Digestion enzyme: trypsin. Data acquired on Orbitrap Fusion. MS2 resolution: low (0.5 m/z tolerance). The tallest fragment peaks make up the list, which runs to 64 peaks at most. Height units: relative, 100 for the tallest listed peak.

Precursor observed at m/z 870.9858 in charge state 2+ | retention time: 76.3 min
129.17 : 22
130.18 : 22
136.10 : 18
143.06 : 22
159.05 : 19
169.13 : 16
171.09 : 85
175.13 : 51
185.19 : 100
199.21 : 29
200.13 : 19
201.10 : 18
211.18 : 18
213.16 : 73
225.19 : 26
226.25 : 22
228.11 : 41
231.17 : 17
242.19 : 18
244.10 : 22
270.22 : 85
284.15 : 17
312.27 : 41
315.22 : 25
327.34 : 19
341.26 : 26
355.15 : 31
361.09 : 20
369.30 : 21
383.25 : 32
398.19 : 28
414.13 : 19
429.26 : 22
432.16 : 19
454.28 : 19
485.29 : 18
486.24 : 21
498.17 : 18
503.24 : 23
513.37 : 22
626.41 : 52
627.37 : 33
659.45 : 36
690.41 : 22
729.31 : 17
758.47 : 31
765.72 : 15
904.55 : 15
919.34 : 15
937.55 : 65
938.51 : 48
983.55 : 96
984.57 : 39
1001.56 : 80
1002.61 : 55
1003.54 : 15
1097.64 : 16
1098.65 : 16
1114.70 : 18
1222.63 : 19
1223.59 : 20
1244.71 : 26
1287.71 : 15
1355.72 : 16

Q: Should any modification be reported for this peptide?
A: No modification to report.

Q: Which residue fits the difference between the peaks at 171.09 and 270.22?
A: Subtraction gives 99.13, which matches the residue mass of valine (V) (99.07).

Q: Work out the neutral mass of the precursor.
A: 1739.957 Da; that is (m/z − 1.00728) times 2.

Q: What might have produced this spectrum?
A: VAVVQFNPQVGVENLK
Conf.: 99%

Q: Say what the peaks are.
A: 129.17 (y1-18), 143.06 (a2), 171.09 (b2), 242.19 (a3 or y2-18), 270.22 (b3), 341.26 (a4), 369.30 (b4), 485.29 (y4-18), 486.24 (y4-17), 503.24 (y4), 626.41 (b6-18), 659.45 (y6), 758.47 (y7 or b7), 983.55 (y9), 984.57 (y9 isotope), 1097.64 (y10), 1244.71 (y11), 1355.72 (y12-17)

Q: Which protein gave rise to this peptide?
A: Carbon-nitrogen hydrolase family protein (MSMEG_2988, A0QWL8), residues 14 to 29.

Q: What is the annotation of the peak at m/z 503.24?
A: The ion observed at m/z 503.24 is y4. It represents the last 4 residues (ENLK), charge 1+.

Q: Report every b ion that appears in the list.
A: b2, b3 and b4.

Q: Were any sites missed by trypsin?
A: Count: 0.